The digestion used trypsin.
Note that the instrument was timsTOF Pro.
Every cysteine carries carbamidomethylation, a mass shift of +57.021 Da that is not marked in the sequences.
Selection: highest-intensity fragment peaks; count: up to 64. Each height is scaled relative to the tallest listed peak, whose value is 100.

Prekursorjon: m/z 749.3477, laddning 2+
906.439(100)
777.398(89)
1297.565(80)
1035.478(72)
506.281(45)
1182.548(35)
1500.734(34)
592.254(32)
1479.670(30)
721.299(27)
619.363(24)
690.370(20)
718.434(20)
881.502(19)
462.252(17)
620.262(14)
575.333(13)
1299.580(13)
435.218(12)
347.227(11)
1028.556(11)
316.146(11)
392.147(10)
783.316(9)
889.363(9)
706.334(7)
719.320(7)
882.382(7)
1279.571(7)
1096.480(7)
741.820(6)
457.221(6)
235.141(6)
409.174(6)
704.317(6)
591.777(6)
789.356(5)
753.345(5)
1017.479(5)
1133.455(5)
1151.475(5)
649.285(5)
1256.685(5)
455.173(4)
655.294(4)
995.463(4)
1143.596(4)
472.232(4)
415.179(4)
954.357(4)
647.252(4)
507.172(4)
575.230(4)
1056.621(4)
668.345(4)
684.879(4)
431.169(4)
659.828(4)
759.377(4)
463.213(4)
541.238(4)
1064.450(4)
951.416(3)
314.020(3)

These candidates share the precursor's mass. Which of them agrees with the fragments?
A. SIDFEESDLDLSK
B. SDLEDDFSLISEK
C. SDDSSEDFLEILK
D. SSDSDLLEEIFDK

Answer: A
How many b and y ions match? 16 for A, 3 for B, 0 for C and 0 for D.

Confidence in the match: 0.99
Matched peaks:
347.227: y3
462.252: y4
575.333: y5
690.370: y6
777.398: y7
906.439: y8
1035.478: y9
1182.548: y10
591.777: y10^2+
1297.565: y11
649.285: y11^2+
316.146: b3
463.213: b4
592.254: b5
721.299: b6
1151.475: b10
759.377: y7-18
1017.479: y9-18
1279.571: y11-18
1133.455: b10-18
435.218: a4